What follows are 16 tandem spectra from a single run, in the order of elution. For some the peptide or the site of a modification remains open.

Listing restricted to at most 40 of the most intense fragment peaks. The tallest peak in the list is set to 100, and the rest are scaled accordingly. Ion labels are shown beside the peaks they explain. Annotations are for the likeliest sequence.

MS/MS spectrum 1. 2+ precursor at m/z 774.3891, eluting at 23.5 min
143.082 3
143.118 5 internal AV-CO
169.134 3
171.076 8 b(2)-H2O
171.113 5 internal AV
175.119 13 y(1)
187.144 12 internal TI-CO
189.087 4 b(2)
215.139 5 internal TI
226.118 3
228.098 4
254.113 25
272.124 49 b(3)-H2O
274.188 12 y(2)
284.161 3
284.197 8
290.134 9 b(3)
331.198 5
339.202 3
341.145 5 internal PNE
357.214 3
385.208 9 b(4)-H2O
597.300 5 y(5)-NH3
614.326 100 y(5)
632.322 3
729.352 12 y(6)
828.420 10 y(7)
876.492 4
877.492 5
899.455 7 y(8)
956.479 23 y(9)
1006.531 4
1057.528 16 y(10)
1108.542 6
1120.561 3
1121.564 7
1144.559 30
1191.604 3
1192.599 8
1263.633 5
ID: STTISTGAVDPNEVR selected as M+1 - confident, 99%
Matched intensity: 69%
Bond coverage: 10 of 14

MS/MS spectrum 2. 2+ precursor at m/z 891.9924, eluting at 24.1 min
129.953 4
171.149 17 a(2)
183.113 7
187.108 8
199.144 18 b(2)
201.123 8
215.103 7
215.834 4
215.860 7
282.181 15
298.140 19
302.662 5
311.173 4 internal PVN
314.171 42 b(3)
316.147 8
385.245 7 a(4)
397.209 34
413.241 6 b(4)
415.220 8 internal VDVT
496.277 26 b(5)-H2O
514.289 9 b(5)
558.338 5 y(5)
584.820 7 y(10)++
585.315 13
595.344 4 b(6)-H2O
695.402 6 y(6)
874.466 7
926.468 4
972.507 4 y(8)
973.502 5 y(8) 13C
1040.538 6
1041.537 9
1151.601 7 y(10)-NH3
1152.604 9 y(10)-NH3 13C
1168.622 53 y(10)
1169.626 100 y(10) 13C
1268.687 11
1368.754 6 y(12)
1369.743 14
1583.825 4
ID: VVDVTVPVNYHTGRPK selected as M+2 - probable, 90%; VVDVTVPVN(+0.98)YHTGRPK selected as M+1 - unlikely, 10%
The extra dalton could be deamidation or an isotope peak.
Matched intensity: 64%
Bond coverage: 8 of 15

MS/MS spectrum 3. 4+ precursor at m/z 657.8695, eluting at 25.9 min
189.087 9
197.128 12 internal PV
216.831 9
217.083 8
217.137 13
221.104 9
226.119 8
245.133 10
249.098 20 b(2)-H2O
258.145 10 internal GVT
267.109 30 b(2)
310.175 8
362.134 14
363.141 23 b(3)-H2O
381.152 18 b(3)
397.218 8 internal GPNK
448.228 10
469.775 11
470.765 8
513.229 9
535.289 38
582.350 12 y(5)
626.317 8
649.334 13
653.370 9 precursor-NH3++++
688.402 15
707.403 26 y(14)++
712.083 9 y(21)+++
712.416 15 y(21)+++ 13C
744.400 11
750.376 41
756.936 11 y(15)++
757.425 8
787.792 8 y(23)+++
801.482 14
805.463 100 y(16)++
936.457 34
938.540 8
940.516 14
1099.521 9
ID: EHNIGPNKKPVVSFVAGVTAPPGRR selected as M+1 - probable, 90%
Matched intensity: 48%
Bond coverage: 7 of 24

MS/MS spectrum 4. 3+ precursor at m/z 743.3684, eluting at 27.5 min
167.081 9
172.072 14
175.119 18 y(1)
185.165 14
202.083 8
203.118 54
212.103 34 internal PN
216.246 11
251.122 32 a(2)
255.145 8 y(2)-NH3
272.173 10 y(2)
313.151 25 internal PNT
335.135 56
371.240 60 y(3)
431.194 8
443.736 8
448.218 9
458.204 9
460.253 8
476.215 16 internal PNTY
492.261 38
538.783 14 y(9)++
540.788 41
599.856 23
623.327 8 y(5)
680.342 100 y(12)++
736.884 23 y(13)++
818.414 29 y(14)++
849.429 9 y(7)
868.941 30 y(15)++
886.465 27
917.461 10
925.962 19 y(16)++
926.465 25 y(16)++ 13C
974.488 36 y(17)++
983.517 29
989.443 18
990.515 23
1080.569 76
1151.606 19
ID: FMPNTYIPGEARPEHDVPR selected as M+2 - confident, 99%
Matched intensity: 49%
Bond coverage: 12 of 18

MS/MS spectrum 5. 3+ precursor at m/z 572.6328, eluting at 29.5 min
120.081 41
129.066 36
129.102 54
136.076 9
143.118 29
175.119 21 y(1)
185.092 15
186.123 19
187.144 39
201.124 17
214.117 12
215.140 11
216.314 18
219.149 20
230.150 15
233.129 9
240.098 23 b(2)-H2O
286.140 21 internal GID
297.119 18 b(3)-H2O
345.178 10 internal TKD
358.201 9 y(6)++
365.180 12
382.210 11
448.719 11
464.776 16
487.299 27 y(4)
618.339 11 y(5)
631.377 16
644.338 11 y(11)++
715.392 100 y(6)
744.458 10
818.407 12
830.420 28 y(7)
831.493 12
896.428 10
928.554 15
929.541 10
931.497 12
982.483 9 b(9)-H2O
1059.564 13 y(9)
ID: EQGIDITKDPMALQR selected as M+1 - confident, 99%
Matched intensity: 38%
Bond coverage: 7 of 14

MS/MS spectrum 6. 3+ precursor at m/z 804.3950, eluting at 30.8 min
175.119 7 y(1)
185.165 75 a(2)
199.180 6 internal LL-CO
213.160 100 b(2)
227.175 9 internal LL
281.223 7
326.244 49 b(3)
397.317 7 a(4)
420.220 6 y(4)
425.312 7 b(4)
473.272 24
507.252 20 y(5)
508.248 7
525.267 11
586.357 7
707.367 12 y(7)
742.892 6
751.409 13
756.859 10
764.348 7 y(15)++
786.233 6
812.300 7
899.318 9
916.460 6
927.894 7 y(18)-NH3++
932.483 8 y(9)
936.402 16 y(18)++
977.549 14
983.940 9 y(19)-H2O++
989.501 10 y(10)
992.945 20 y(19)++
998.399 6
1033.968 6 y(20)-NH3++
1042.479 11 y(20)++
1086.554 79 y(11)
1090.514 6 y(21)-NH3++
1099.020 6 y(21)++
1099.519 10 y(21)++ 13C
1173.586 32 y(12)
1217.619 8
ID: VLLVLNDDC(+57.02)GHSPGPQSISSASR selected as M+2 - probable, 90%
Matched intensity: 79%
Bond coverage: 13 of 22

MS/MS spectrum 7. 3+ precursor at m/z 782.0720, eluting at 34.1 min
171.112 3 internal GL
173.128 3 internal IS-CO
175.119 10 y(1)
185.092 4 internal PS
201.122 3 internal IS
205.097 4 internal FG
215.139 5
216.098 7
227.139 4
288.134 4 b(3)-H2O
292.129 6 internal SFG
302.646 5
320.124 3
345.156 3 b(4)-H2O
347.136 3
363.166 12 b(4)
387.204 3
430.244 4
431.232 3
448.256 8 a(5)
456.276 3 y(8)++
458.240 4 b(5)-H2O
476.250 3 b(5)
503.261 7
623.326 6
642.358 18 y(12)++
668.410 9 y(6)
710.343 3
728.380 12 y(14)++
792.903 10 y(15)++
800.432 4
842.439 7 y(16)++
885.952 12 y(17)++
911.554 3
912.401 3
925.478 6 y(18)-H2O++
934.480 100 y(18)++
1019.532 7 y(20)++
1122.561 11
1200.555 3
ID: ASFGLPSVEGDTAAESRPPISVR selected as M+1 - confident, 99%
Matched intensity: 77%
Bond coverage: 11 of 22

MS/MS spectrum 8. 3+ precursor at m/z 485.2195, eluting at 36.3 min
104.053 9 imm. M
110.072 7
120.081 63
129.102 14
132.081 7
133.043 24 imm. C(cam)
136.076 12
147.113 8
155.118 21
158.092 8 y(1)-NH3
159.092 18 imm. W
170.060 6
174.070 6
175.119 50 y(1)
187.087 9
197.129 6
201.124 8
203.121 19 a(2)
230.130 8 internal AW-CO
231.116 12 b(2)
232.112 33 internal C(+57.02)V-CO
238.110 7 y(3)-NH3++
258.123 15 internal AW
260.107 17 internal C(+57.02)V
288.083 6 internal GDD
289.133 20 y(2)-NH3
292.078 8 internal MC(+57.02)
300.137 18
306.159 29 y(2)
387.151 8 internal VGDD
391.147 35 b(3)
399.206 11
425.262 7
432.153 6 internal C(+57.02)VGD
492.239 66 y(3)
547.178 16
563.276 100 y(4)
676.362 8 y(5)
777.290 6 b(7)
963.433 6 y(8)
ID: VMC(+57.02)VGDDIAWMR selected as M+1 - confident, 99%
Matched intensity: 70%
Bond coverage: 8 of 11

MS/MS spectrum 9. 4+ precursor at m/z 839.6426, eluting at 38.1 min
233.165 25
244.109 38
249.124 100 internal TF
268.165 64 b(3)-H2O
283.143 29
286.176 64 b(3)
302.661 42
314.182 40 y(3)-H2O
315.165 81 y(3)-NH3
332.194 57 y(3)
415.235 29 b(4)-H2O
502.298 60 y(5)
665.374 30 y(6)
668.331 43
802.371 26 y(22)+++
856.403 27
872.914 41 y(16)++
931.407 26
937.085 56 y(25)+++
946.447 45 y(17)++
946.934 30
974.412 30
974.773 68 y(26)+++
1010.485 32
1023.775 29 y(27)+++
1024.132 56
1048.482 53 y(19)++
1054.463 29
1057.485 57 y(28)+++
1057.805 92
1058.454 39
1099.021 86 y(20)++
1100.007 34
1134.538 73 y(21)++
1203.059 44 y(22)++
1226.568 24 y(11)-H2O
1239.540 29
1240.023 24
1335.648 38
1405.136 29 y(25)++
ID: AITFIDEC(+57.02)HATGFFGETGRGTEEYYGLQGK selected as M+1 - probable, 90%
Matched intensity: 63%
Bond coverage: 13 of 29

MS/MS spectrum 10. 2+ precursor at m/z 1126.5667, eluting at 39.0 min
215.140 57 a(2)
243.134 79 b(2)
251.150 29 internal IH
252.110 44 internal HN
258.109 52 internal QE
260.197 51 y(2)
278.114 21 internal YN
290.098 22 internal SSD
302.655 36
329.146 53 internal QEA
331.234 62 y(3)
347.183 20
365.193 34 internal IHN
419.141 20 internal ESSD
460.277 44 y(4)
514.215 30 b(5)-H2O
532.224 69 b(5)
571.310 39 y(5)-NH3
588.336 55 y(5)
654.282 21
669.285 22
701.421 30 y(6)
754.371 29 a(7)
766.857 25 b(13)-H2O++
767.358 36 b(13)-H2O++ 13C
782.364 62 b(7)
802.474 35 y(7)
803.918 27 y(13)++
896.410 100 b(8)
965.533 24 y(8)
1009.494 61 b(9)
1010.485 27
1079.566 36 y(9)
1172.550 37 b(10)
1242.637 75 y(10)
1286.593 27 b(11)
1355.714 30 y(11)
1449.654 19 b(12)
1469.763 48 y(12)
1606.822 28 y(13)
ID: IESSDIHNIYNYTIQEALK selected as M+1 - confident, 99%
Matched intensity: 92%
Bond coverage: 14 of 18

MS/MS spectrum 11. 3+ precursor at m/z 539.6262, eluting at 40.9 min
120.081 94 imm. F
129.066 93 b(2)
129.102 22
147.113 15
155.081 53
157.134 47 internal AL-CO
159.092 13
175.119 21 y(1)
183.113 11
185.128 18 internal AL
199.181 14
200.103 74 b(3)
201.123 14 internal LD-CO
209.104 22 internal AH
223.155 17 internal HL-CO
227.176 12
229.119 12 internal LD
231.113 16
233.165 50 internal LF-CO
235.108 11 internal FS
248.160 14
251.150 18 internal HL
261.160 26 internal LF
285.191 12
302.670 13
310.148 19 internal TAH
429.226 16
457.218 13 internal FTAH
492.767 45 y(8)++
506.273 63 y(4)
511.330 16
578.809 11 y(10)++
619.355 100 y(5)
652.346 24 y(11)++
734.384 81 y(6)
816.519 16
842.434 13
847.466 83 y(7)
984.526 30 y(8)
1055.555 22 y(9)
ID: GAALFTAHLDLPFSR selected as M+1 - confident, 99%
Matched intensity: 80%
Bond coverage: 11 of 14

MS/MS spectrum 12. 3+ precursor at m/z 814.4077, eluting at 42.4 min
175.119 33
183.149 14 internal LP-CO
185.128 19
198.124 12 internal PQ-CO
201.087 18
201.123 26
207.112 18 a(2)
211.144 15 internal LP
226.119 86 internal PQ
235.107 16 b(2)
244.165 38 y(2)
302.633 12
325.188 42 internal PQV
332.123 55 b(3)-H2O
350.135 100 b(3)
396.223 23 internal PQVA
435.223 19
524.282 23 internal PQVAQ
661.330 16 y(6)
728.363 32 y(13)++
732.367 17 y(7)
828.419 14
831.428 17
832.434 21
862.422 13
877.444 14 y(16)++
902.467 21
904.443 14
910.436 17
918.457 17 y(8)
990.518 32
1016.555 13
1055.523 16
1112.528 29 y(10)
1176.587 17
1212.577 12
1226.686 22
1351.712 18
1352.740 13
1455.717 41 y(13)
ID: FSDLPQVAQPFVGHWANVCTPK - probable, 90%
Matched intensity: 61%
Bond coverage: 9 of 21

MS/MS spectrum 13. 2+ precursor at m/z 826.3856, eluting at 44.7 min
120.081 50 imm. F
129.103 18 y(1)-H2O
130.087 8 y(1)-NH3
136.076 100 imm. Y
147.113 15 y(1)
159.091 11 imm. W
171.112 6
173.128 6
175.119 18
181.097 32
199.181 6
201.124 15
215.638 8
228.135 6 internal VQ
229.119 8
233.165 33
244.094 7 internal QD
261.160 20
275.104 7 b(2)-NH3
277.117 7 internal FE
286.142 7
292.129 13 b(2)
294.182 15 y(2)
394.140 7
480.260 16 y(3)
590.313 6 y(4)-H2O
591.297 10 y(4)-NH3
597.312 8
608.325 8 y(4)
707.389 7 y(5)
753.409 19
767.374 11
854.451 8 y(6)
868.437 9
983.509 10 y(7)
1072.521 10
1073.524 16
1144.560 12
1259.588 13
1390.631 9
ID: YQDNFEFVQWFK selected as M+1 - confident, 99%
Matched intensity: 54%
Bond coverage: 8 of 11

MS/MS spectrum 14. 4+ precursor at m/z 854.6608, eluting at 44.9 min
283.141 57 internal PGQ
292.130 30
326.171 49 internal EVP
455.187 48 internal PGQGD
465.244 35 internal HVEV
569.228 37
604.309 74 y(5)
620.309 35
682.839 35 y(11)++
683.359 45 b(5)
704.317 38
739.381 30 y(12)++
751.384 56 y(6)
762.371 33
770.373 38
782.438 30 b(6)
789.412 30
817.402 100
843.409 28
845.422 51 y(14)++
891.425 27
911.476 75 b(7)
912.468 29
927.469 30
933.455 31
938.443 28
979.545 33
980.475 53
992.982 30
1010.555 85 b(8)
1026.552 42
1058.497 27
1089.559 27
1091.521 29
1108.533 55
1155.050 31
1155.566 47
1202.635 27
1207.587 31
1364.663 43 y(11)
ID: VFWIHVEVPGQGDNM(+15.99)PDLPSDWKFPTMQK selected as M+1 - possible, 40%; VFWIHVEVPGQGDN(+0.98)M(+15.99)PDLPSDWKFPTMQK - possible, 40%; VFWIHVEVPGQ(+0.98)GDNM(+15.99)PDLPSDWKFPTMQK - unlikely, 10%
The extra dalton could be deamidation or an isotope peak.

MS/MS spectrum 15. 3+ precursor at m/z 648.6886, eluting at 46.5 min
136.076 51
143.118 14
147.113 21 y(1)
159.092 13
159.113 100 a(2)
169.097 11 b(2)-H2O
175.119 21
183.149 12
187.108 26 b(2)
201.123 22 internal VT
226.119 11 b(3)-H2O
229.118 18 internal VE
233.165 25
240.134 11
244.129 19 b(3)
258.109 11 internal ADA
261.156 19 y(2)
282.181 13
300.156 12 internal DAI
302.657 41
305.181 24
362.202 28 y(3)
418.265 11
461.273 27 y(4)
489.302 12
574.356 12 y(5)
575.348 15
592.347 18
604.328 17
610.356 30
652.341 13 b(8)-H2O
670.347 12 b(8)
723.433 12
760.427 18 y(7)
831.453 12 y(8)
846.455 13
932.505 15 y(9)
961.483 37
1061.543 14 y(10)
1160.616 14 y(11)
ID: SVGAGANLLVETADAIVTNK selected as M+1 - confident, 99%
Matched intensity: 53%
Bond coverage: 13 of 19

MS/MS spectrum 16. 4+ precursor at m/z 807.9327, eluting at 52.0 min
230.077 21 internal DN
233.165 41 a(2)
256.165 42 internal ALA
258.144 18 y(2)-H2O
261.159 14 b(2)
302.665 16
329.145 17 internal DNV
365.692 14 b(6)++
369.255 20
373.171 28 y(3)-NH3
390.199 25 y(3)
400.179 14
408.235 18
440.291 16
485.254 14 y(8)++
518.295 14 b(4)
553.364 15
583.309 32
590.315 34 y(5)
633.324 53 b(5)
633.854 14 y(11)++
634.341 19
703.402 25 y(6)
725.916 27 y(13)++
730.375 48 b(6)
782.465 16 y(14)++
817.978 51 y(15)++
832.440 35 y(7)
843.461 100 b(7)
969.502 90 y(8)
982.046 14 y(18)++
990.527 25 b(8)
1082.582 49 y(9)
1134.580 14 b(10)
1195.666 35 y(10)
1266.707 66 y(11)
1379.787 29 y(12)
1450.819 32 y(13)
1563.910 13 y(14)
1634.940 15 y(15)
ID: FLKEDPLFSGMDNVALAIALLHELSLNEK selected as M+1 - confident, 99%
Matched intensity: 87%
Bond coverage: 20 of 28

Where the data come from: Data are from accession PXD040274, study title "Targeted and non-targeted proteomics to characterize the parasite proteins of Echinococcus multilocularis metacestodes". Source organism: Echinococcus multilocularis. The study characterises the proteome of in vitro grown Echinococcus multilocularis metacestodes, comparing vesicle tissue, vesicle fluid and conditioned culture medium, plus vesicle fluid from infected mice, and uses targeted proteomics to follow uptake of HA-tagged antigen B subunits. Vesicle tissue lysed in 8 M urea, reduced, alkylated, short SDS-PAGE, lane cut into five slices, in-gel trypsin digestion; nanoLC C18 40-min gradient on Q Exactive, data-dependent top-10 label-free acquisition. Sample conditions: material: metacestode vesicle tissue; method: nanoLC C18, Q Exactive, data-dependent label-free. Enzymatic digestion was performed using trypsin. How were the ions fragmented? By HCD.